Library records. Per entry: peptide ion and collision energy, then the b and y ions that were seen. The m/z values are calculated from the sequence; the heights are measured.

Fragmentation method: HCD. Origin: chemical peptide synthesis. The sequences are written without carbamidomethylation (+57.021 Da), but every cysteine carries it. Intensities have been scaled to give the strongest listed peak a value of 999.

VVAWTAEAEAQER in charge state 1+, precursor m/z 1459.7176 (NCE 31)
  503.257 999 y4
  703.337 811 y6
  175.119 758 y1
  957.468 185 b9
  828.425 148 b8
  456.261 142 b4
  304.162 99 y2

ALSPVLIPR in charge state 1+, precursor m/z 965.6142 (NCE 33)
  581.366 999 b6
  272.172 643 y2
  694.450 524 b7
  694.461 524 y6
  468.282 515 b5
  385.256 238 y3
  175.119 164 y1

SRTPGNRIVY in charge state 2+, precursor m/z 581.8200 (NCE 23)
  491.283 999 b9++
  818.452 747 y7
  919.500 542 y8
  182.081 374 y1
  281.150 266 y2
  460.253 257 y8++
  385.207 247 b7++
  244.140 213 b2

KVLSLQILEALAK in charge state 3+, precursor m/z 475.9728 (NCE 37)
  644.398 999 y6
  531.314 840 y5
  218.150 678 y2
  541.371 669 b5
  402.271 640 y4
  669.429 557 b6
  428.287 476 b4
  757.482 440 y7
  331.234 410 y3
  147.113 307 y1
  341.255 214 b3
  782.513 179 b7
  443.274 45 y8++
  228.171 41 b2
  885.540 32 y8
  335.218 15 b6++
  322.703 14 y6++
  895.598 8 b8

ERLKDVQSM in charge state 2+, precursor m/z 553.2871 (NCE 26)
  869.484 999 b7
  478.762 894 b8++
  642.357 796 b5
  237.090 794 y2
  435.246 641 b7++
  741.425 536 b6
  488.766 488 y8++
  527.330 291 b4
  464.217 250 y4
  150.058 233 y1
  365.149 182 y3
  286.151 85 b2
  399.235 76 b3

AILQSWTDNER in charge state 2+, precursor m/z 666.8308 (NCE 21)
  574.770 999 y9++
  907.390 834 y7
  634.279 369 y5
  1035.449 366 y8
  820.358 357 y6
  185.128 305 b2
  298.213 257 b3
  518.228 229 y8++
  426.271 212 b4
  1148.533 205 y9
  513.303 145 b5
  533.231 138 y4
  699.382 76 b6
  418.204 56 y3
  631.312 44 y10++
  304.162 37 y2
  800.430 35 b7
  175.119 34 y1
  915.457 17 b8
  1158.543 17 b10
  1029.500 11 b9
  410.683 3 y6++

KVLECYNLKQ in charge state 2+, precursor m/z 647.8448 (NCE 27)
  1020.518 999 b8
  1067.519 648 y8
  147.076 487 y1
  275.171 435 y2
  1148.613 347 b9
  907.434 323 b7
  954.435 245 y7
  1166.587 243 y9
  825.392 208 y6
  630.328 169 b5
  228.171 149 b2
  341.255 135 b3
  470.297 132 b4
  574.810 104 b9++
  388.255 93 y3
  665.362 79 y5
  502.298 56 y4
  454.221 44 b7++
  510.763 31 b8++
  534.263 23 y8++